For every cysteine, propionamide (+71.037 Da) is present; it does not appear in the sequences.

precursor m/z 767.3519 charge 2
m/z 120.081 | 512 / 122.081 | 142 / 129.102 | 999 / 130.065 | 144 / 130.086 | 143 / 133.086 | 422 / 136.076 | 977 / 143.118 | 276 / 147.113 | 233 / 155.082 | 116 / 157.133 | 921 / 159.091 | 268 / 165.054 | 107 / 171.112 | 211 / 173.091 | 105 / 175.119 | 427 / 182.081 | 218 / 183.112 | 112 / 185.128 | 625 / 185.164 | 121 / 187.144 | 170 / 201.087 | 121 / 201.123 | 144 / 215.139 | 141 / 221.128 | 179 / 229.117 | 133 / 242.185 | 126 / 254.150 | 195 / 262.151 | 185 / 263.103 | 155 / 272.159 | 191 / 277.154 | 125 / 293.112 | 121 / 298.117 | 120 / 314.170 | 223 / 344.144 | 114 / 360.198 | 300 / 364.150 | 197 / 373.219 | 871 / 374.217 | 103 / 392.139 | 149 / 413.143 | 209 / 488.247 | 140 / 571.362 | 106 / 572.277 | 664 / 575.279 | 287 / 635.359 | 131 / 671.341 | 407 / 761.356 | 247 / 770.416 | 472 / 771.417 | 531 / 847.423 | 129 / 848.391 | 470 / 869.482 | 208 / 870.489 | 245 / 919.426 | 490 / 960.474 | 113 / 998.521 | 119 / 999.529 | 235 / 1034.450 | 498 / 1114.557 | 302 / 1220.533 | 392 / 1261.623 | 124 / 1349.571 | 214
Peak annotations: 175.119 [y1 +R]; 373.219 [y3 +PT]; 488.247 [y4 +D]; 575.279 [y5 +S]; 761.356 [y6 +W]; 848.391 [y7 +S]; 919.426 [y8 +A]; 1034.450 [y9 +D]; 1220.533 [y10 +W]; 1349.571 [y11 +E]; 185.128 [b2 +AI]; 314.170 [b3 +E]; 157.133 [a2]; 159.091 [immonium W]
Candidate sequences:
  AIEWDASWSDPTR, probability 99%
Modifications: none
Theoretical neutral mass: 1532.6896 Da
Precursor mass error: -0.2 ppm
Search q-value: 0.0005
Observed mass: 1532.689 Da

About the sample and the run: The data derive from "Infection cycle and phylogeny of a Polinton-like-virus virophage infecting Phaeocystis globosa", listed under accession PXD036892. Sample conditions: method: Q Exactive HF. Digestion: trypsin. Method used for fragmentation: HCD.